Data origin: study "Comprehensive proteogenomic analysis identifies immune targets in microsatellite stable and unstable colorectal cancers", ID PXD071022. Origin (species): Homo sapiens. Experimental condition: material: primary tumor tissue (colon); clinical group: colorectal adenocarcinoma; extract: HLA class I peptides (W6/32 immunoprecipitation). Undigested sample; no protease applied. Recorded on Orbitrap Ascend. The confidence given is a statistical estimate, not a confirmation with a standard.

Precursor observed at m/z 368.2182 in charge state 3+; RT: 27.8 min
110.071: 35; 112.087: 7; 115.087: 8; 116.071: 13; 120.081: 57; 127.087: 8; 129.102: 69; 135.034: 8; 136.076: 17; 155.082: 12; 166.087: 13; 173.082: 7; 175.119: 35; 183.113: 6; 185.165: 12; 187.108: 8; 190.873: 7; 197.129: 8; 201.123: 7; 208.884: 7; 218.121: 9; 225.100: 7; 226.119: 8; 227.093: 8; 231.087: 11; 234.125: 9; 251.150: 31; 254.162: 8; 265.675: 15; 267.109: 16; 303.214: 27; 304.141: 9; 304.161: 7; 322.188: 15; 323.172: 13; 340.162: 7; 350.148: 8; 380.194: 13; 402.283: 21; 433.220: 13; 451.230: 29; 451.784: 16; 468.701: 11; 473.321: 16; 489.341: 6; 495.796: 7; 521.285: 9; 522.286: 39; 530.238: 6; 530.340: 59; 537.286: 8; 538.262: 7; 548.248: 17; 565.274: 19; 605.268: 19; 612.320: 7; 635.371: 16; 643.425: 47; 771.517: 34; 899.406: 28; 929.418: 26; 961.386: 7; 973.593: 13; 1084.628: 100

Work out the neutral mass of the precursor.
Neutral mass: 1101.633 Da; formula: (m/z − 1.00728) × 3.

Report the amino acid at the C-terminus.
Arginine (R).

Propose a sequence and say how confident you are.
EAMKLGAVKR [very high]

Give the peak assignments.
{"530.340": "y5+", "643.425": "y6+", "175.119": "y1+", "771.517": "y7+", "303.214": "y2+", "402.283": "y3+", "451.784": "y8++", "473.321": "y4+", "265.675": "y5++", "973.593": "y9+", "612.320": "b6-H2O+", "112.087": "R-NH3 immonium"}

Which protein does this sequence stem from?
Symplekin (SYMPK, Q92797), residues 559 to 568.

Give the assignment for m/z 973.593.
That's y9+ at m/z 973.593, in other words the last 9 residues (AMKLGAVKR), charge 1+.

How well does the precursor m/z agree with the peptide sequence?
The m/z calculates to 368.2182, so the error is -0.1 ppm.